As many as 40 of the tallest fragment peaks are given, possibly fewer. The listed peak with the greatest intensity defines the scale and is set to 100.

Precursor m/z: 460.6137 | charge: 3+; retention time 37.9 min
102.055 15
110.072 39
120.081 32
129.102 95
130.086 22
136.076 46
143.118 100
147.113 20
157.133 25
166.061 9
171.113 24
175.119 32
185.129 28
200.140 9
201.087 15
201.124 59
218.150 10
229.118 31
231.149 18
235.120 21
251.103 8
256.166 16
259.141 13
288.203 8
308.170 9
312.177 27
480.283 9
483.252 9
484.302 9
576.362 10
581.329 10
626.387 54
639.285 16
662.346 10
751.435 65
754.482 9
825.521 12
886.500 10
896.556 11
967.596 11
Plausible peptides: {"VEALAAAKPPLTAK": "99%"}
Mass error: +0.6 ppm
Intensity explained: 41%
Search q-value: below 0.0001
Protein match: tRNA nucleotidyltransferase/poly(A) polymerase family protein (MXAN_3498, Q1D6N1)
Protein positions: 352-365
Organism: Myxococcus xanthus
Neutral mass: 1378.819 Da
Order not shown by the fragments: V1-E2, A3-L4, P9-T12
Interpreted peaks: 147.113 = y1 +K; 218.150 = y2 +A; 626.387 = y6; 754.482 = y7 +K; 825.521 = y8 +A; 896.556 = y9 +A; 967.596 = y10 +A; 484.302 = y10++; 576.362 = y12++ +AL; 229.118 = b2 +VE; 129.102 = y1-H2O; 130.086 = y1-NH3; 200.140 = y2-H2O; 256.166 = y5-H2O++; 201.124 = a2; 480.283 = int(PPLTA); 102.055 = immonium E

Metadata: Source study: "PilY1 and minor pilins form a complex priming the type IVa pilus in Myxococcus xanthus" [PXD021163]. Derived from Myxococcus xanthus DK 1622. Experimental condition: strain: DK1622 derivative. The proteins were cleaved with trypsin. Acquired on Q Exactive.